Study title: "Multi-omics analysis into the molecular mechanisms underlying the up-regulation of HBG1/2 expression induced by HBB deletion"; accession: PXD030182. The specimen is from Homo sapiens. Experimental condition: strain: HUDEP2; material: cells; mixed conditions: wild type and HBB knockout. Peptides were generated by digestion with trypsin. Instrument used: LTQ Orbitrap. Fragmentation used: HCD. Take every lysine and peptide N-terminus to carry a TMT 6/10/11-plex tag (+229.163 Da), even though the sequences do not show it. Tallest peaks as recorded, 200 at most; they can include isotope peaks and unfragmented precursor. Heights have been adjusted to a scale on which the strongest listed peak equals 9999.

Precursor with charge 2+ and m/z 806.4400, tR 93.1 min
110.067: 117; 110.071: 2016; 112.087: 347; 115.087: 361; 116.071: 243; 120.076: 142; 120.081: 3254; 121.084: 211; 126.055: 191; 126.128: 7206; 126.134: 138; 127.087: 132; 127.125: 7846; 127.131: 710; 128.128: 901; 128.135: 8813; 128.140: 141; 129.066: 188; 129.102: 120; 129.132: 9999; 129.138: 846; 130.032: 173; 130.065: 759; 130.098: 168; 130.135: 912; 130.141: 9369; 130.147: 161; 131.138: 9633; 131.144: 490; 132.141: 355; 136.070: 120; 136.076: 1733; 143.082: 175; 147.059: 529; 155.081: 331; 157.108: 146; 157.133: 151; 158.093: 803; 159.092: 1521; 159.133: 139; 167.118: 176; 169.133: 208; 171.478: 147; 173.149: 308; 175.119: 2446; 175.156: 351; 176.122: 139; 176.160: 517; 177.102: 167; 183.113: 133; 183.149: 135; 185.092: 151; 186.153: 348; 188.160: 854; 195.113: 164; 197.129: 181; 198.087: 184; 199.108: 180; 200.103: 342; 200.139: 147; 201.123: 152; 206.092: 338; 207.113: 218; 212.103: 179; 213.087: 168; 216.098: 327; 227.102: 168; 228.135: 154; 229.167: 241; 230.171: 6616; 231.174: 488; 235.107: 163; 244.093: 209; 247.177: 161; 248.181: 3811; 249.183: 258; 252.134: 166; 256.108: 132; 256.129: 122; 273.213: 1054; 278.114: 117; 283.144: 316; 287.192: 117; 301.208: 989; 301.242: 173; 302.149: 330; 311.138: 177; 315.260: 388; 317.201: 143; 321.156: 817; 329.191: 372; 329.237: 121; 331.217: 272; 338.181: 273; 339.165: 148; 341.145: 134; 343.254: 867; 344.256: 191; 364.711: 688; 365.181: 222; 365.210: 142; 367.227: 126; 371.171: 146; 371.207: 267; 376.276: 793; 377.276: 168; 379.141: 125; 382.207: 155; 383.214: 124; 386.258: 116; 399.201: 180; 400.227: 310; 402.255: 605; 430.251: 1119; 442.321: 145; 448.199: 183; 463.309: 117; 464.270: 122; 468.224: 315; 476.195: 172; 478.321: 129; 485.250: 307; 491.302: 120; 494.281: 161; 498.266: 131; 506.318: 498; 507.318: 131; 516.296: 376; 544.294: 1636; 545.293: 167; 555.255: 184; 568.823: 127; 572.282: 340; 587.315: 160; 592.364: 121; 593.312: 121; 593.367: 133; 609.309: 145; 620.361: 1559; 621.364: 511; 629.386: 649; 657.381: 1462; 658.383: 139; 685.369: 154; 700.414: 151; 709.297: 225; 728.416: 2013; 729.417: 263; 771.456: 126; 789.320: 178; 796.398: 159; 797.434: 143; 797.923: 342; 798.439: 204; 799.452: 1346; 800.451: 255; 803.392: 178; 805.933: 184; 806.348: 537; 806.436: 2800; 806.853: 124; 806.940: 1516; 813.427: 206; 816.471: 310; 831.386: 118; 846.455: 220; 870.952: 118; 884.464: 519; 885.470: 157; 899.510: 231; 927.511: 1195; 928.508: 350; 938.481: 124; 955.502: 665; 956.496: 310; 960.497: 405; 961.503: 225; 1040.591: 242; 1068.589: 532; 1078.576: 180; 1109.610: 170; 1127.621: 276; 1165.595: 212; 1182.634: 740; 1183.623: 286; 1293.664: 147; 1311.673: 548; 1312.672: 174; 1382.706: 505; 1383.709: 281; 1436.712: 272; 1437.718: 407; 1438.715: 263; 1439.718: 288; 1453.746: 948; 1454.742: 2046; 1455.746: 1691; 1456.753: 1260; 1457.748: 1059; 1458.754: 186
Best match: AENLAAQLSFYR
Probability correct: 99%
Mods: only the fixed ones
Chemical formula: C70[13C]4H115N18[15N]O21
Calculated monoisotopic mass: 1610.8619 Da
Precursor mass error: +2.2 ppm
Matched intensity: 71%
Backbone bonds with an ion: 11 of 11
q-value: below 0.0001
Observed mass: 1610.865 Da
Stretches of unproven order: none
Fragment assignments: 175.12 y1 +R, 338.18 y2 +Y, 485.25 y3 +F, 572.28 y4 +S, 685.37 y5 +L, 813.43 y6 +Q, 884.46 y7 +A, 955.50 y8 +A, 1068.59 y9 +L, 1182.63 y10 +N, 1311.67 y11 +E, 301.21 b1 +A, 430.25 b2 +E, 544.29 b3 +N, 657.38 b4 +L, 728.42 b5 +A, 799.45 b6 +A, 927.51 b7 +Q, 1040.59 b8 +L, 1127.62 b9 +S, 157.11 y1-18, 158.09 y1-17, 321.16 y2-17, 468.22 y3-17, 555.26 y4-17, 796.40 y6-17, 938.48 y8-17, 1165.60 y10-17, 1293.66 y11-18, 1109.61 b9-18, 273.21 a1, 402.26 a2, 516.30 a3, 629.39 a4, 771.46 a6, 899.51 a7, 797.43 precursor-18(2+), 797.92 precursor-17(2+), 806.44 precursor(2+), 115.09 internal AA-28, 143.08 internal AA, 183.11 internal LS-18, 200.10 internal AQ, 200.14 internal NL-28, 201.12 internal LS, 207.11 internal SF-28, 216.10 internal EN-28, 228.14 internal NL, 235.11 internal SF, 244.09 internal EN, 283.14 internal FY-28, 311.14 internal FY, 112.09 immonium R-17, 120.08 immonium F, 136.08 immonium Y, 230.17 intact tag, 126.13 reporter, 126.13 reporter, 127.13 reporter, 127.13 reporter, 128.13 reporter, 128.14 reporter, 128.14 reporter, 129.13 reporter, 129.14 reporter, 130.14 reporter, 130.14 reporter, 130.15 reporter, 131.14 reporter, 131.14 reporter, 121.08 immonium F 13C, 132.14 reporter 13C, 176.12 y1 13C, 231.17 intact tag 13C, 545.29 b3 13C, 658.38 b4 13C, 729.42 b5 13C, 800.45 b6 13C, 806.94 precursor(2+) 13C, 885.47 y7 13C, 928.51 b7 13C, 1312.67 y11 13C